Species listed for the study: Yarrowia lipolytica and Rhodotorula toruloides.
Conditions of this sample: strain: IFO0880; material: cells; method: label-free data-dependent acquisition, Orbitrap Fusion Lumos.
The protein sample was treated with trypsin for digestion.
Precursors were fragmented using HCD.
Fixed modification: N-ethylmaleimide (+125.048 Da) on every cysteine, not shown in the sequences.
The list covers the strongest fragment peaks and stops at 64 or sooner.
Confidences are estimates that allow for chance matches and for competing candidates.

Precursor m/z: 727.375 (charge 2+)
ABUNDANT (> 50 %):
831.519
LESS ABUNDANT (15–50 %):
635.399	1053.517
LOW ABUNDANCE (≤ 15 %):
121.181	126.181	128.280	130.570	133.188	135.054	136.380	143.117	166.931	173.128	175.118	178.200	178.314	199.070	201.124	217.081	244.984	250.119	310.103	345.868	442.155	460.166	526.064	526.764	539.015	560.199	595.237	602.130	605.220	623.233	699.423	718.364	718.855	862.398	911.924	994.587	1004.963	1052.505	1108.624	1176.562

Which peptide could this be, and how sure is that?
ESENYPVPLHIR (prob. 0.99)

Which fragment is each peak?
- y7, 831.519
- y5, 635.399
- y8, 994.587
- parent-H2O++, 718.364
- b5, 623.233
- parent-NH3++, 718.855
- y1, 175.118
- b5-H2O, 605.220
- b4-H2O, 442.155
- b2, 217.081
- b4, 460.166
- a5, 595.237
- b2-H2O, 199.070
- y9, 1108.624

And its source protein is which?
AAA+ ATPase domain-containing protein (Rt10032_c06g2857, A0A511KEN7, Rhodotorula toruloides), residues 1104 to 1115; the same sequence is also encoded elsewhere (other genes: 3).

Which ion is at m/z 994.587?
Peak m/z 994.587 -> y8: the last 8 residues (YPVPLHIR), charge 1+.

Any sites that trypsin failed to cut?
No.

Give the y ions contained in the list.
y1, y5, y7, y8 and y9.